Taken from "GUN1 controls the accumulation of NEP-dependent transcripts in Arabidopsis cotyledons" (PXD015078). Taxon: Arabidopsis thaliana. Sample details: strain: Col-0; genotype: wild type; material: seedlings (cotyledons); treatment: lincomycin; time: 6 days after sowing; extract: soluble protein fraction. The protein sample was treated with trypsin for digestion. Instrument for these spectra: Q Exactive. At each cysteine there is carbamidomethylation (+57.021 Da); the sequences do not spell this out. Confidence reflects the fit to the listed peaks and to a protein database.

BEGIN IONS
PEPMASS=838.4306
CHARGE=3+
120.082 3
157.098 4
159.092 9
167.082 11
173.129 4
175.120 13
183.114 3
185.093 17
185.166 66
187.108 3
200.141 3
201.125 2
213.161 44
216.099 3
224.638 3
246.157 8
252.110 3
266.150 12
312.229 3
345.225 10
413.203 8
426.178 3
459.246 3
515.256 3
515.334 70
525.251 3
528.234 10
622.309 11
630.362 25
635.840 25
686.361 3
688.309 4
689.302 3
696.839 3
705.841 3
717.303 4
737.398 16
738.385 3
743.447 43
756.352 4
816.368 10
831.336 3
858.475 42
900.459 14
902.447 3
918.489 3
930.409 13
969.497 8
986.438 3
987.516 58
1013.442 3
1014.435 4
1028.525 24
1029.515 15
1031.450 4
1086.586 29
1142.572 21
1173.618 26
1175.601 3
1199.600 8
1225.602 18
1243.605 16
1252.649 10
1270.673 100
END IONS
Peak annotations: y12 at 1270.673, y5 at 515.334, a2 at 185.166, y9 at 987.516, b2 at 213.161, y7 at 743.447, y8 at 858.475, y10 at 1086.586, y11 at 1173.618, y6 at 630.362, y12^2 at 635.840, b9 at 1028.525, b10 at 1142.572, b11-H2O at 1225.602, internal PS at 185.093, b11 at 1243.605, b7 at 737.398, b8 at 900.459, y1 at 175.120, b11^2 at 622.309, internal PS-H2O at 167.082, y3 at 345.225, internal PSVED at 528.234, y12-H2O at 1252.649, y9-H2O at 969.497, internal PSVE at 413.203, y2 at 246.157, internal PS-CO at 157.098, internal HN at 252.110, internal NT at 216.099, y13^2 at 686.361, internal SSHN at 426.178, internal VS at 187.108, b13-NH3^2 at 705.841, b3 at 312.229
Best candidate: VIVSSHNYQNTPSVEDLDGLVAR [99%]
Mods: none | Calculated mass: 2512.2558 Da | Precursor mass error: +5.6 ppm | Matched intensity: 84% | Bond coverage: 17 of 22 | Organism: Arabidopsis thaliana | Precursor neutral mass: 2512.270 Da